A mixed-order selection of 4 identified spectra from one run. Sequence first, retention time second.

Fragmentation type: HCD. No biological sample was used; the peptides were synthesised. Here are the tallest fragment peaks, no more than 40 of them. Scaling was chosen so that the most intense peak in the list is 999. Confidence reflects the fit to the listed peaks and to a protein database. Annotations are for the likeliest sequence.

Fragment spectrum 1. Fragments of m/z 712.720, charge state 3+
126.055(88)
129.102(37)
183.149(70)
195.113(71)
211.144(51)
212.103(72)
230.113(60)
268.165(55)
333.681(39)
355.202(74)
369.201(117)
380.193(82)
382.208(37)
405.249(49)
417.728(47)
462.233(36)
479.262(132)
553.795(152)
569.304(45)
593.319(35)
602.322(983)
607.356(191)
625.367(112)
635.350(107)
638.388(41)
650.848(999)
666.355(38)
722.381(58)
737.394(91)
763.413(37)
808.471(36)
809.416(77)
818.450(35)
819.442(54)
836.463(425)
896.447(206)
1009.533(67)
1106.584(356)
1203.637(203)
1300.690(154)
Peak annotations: 635.350 (y5) | 722.381 (y6) | 809.416 (y7) | 896.447 (y8) | 1009.533 (y9) | 1106.584 (y10) | 553.795 (y10(2+)) | 1203.637 (y11) | 602.322 (y11(2+)) | 1300.690 (y12) | 650.848 (y12(2+)) | 230.113 (b2) | 569.304 (b5) | 666.355 (b6) | 333.681 (b6(2+)) | 737.394 (b7) | 369.201 (b7(2+)) | 836.463 (b8) | 593.319 (y11-H2O(2+)) | 212.103 (b2-H2O) | 818.450 (b8-H2O) | 819.442 (b8-NH3) | 808.471 (a8) | 183.149 (int(PL-CO)) | 195.113 (int(PP)) | 211.144 (int(PL)) | 268.165 (int(PAV)) | 380.193 (int(PNPA)) | 382.208 (int(NPAV)) | 405.249 (int(PPPL)) | 479.262 (int(PNPAV))
Call: TQKPNPAVPPPLSSSPLYSR
Confidence in the match: very high, 99%
RT (min): 35.9

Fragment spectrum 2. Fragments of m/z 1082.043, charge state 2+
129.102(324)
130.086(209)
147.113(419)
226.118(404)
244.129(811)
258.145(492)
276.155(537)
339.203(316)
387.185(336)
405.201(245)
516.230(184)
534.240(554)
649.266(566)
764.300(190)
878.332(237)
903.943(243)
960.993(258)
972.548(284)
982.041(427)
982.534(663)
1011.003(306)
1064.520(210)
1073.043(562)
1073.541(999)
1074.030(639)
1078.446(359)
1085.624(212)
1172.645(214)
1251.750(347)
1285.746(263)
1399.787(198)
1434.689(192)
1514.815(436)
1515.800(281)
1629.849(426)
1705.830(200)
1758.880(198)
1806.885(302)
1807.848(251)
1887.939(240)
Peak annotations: 147.113 (y1) | 276.155 (y2) | 405.201 (y3) | 534.240 (y4) | 649.266 (y5) | 764.300 (y6) | 878.332 (y7) | 1078.446 (y9) | 1434.689 (y12) | 1705.830 (y15) | 1806.885 (y16) | 903.943 (y16(2+)) | 1011.003 (y18(2+)) | 244.129 (b3) | 972.548 (b10) | 1085.624 (b11) | 1172.645 (b12) | 1285.746 (b13) | 1399.787 (b14) | 1514.815 (b15) | 1629.849 (b16) | 1758.880 (b17) | 1887.939 (b18) | 129.102 (y1-H2O) | 130.086 (y1-NH3) | 258.145 (y2-H2O) | 387.185 (y3-H2O) | 516.230 (y4-H2O) | 226.118 (b3-H2O) | 339.203 (b4-H2O) | 1073.043 (precursor-H2O(2+)) | 1073.541 (precursor-NH3(2+))
Call: AATITGTLSRISLNDDEEEK
Confidence in the match: very high, 98%
RT (min): 38.5

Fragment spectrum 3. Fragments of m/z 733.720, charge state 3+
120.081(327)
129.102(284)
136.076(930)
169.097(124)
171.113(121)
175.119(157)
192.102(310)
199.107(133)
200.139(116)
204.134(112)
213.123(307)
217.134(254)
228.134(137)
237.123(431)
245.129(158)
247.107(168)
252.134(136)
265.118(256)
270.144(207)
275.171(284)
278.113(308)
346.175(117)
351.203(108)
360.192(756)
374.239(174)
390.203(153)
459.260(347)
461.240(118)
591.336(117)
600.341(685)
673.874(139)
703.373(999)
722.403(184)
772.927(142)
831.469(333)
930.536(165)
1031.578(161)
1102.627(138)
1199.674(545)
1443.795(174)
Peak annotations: 175.119 (y1) | 703.373 (y7) | 831.469 (y8) | 930.536 (y9) | 1031.578 (y10) | 1102.627 (y11) | 1199.674 (y12) | 600.341 (y12(2+)) | 673.874 (y13(2+)) | 1443.795 (y14) | 722.403 (y14(2+)) | 772.927 (y15(2+)) | 265.118 (b2) | 591.336 (y12-H2O(2+)) | 247.107 (b2-H2O) | 237.123 (a2) | 169.097 (int(PA)) | 171.113 (int(TP-CO)) | 199.107 (int(TP)) | 200.139 (int(NI-CO)) | 217.134 (int(PF-CO)) | 228.134 (int(NI)) | 245.129 (int(PF)) | 252.134 (int(PAT-H2O)) | 270.144 (int(PAT)) | 278.113 (int(YN)) | 346.175 (int(TPF)) | 459.260 (int(ITPF)) | 120.081 (imm F) | 136.076 (imm Y)
Call: YTYNITPFPATVKPTSVSGR
Confidence in the match: very high, 99%
RT (min): 39.2

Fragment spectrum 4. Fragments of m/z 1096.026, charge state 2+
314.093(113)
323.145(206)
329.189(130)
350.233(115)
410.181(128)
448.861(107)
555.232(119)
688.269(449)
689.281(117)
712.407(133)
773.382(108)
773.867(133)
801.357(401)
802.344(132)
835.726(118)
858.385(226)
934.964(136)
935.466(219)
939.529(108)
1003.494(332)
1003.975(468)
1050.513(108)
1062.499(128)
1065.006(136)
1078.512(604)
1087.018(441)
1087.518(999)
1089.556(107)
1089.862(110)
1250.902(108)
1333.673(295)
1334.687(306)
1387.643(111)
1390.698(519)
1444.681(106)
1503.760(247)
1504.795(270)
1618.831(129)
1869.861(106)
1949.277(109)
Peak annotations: 329.189 (y3) | 712.407 (y7) | 939.529 (y9) | 1333.673 (y12) | 1390.698 (y13) | 1503.760 (y14) | 1618.831 (y15) | 934.964 (y17(2+)) | 1003.494 (y18(2+)) | 323.145 (b3) | 410.181 (b4) | 688.269 (b6) | 801.357 (b7) | 858.385 (b8) | 555.232 (b5-H2O) | 1087.018 (precursor-H2O(2+)) | 1087.518 (precursor-NH3(2+)) | 935.466 (y17(2+)+i) | 1334.687 (y12+i)
Call: GQHSYDLGPC[+57.0215]HNLQAALGPR
Confidence in the match: very high, 99%
RT (min): 31.9